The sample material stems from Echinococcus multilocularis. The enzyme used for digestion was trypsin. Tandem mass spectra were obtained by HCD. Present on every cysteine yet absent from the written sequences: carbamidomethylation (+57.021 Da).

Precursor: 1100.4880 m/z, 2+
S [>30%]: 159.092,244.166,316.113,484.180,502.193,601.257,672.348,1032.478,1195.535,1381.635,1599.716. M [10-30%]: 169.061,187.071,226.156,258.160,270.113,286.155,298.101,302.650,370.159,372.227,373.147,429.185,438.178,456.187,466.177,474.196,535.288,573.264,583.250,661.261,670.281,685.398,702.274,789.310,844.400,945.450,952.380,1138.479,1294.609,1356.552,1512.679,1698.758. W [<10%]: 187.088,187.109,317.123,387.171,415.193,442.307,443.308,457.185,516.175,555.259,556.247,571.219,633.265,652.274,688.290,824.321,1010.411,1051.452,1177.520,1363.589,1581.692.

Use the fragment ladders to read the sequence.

The precursor, m/z 1100.4880 with charge state 2+, has neutral mass 2198.961 Da.

The y series goes from the C-terminus, and its starting value is water plus a proton (19.018):
y2 244.166: +225.148 = a gap consistent with K + P
y? 372.227: +128.061 = a gap consistent with Q, or A + G
y? 535.288: +163.061 = Y
y? 672.348: +137.060 = H
y? 844.400: +172.052 = a gap consistent with D + G
y? 945.450: +101.050 = T
y? 1032.478: +87.028 = S
y? 1195.535: +163.057 = Y
y? 1294.609: +99.074 = V
y? 1381.635: +87.026 = S
y? 1512.679: +131.044 = M
y? 1599.716: +87.037 = S
Taking the last y ion from MH+ leaves 600.25 = an unresolved gap

The b series goes from the N-terminus, and its starting value is a proton (1.007):
b? 187.071: +186.064 = a gap consistent with W, or A + D, or E + G
b? 316.113: +129.042 = E
b? 502.193: +186.080 = W
b? 601.257: +99.064 = V
b? 688.290: +87.033 = S

Putting the steps together: [186.064]EWVSMSVYST[172.052]HY[128.061][225.148]. This is not a full sequence.

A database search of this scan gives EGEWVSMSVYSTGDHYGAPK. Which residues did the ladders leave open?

186.064 Da is EG, whose residues add up to 186.064.
172.052 Da is GD, whose residues add up to 172.048.
128.061 Da is GA, whose residues add up to 128.059.
225.148 Da is PK, whose residues add up to 225.148.
Total: 2198.958 Da calculated, 2198.961 Da from the precursor.

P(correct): 99%
Peak labels:
m/z 244.166: y2
m/z 372.227: y4
m/z 535.288: y5
m/z 672.348: y6
m/z 844.400: y8
m/z 945.450: y9
m/z 1032.478: y10
m/z 1195.535: y11
m/z 1294.609: y12
m/z 1381.635: y13
m/z 1512.679: y14
m/z 1599.716: y15
m/z 1698.758: y16
m/z 187.071: b2
m/z 316.113: b3
m/z 502.193: b4
m/z 601.257: b5
m/z 688.290: b6
m/z 1356.552: b12
m/z 226.156: y2-H2O
m/z 1177.520: y11-H2O
m/z 1581.692: y15-H2O
m/z 169.061: b2-H2O
m/z 298.101: b3-H2O
m/z 484.180: b4-H2O
m/z 583.250: b5-H2O
m/z 670.281: b6-H2O
m/z 474.196: a4
m/z 573.264: a5
m/z 187.109: VS internal
m/z 258.160: WV-CO internal
m/z 286.155: WV internal
m/z 429.185: HYGA internal
m/z 159.092: W immonium